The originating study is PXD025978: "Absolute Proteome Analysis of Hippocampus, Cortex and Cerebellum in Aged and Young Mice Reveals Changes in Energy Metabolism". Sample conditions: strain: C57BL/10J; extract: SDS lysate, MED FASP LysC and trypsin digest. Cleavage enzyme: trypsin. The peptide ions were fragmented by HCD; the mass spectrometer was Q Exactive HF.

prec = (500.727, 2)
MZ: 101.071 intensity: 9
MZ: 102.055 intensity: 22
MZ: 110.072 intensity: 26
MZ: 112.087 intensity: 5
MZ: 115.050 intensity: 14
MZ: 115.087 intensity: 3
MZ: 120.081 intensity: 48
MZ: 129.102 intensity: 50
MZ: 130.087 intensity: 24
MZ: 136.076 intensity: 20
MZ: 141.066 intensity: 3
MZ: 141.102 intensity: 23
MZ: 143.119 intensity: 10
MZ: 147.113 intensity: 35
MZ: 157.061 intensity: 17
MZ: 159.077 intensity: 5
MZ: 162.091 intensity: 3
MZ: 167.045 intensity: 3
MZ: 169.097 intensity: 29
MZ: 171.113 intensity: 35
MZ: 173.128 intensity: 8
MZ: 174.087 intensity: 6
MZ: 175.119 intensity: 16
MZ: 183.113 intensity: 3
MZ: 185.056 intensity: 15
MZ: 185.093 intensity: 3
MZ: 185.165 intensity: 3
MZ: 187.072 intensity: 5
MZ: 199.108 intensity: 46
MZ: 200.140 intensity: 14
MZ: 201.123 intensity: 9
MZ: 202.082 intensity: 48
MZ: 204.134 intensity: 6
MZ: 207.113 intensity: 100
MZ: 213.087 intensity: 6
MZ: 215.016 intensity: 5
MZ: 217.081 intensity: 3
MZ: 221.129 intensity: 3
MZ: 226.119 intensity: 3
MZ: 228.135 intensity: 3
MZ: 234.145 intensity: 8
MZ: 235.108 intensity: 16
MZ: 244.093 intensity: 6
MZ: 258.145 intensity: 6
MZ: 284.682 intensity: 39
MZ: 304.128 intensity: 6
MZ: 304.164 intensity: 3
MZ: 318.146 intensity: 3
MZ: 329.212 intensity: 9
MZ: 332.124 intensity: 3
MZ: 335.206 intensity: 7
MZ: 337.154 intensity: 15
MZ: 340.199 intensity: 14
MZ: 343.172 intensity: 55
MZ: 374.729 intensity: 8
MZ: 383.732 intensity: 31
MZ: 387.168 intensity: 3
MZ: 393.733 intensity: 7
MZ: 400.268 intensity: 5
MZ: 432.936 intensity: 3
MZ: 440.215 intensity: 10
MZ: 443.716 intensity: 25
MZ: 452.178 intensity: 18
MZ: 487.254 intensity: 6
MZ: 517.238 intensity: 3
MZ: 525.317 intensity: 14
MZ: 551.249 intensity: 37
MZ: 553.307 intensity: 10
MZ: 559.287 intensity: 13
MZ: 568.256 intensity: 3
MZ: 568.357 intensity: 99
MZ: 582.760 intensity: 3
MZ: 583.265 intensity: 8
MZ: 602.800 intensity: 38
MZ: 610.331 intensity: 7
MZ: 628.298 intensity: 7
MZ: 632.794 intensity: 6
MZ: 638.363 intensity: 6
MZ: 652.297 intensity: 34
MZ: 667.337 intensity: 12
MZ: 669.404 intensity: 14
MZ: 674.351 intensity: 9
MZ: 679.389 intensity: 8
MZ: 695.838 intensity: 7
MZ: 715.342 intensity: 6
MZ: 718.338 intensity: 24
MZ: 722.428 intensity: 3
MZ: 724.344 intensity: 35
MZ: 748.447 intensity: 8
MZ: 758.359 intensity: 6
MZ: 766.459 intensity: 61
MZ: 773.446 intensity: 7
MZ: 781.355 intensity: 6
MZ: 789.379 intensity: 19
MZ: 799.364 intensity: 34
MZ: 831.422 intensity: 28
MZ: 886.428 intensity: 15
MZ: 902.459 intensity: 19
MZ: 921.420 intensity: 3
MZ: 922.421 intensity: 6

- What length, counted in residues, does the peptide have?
  It has 9 residues.

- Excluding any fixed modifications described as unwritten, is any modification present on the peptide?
  No, none to report.

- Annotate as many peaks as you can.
  y1+ = 147.11; y2+ = 234.15; y3+ = 337.15; y4+ = 452.18; y5+ = 551.25; y6+ = 652.30; y7+ = 799.36; b2+ = 202.08; y1-H2O+ = 129.10; y1-NH3+ = 130.09; y7-H2O+ = 781.36; b2-NH3+ = 185.06; b3-NH3+ = 332.12; a2+ = 174.09; Imm-F = 120.08

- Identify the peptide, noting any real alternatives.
  * SNFTVDCSK (99%)

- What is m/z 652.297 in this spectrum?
  Ion: y6+. m/z: 652.297. Corresponds to the last 6 residues (TVDCSK), charge 1+.

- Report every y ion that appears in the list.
  y1, y2, y3, y4, y5, y6 and y7.

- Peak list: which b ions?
  b2.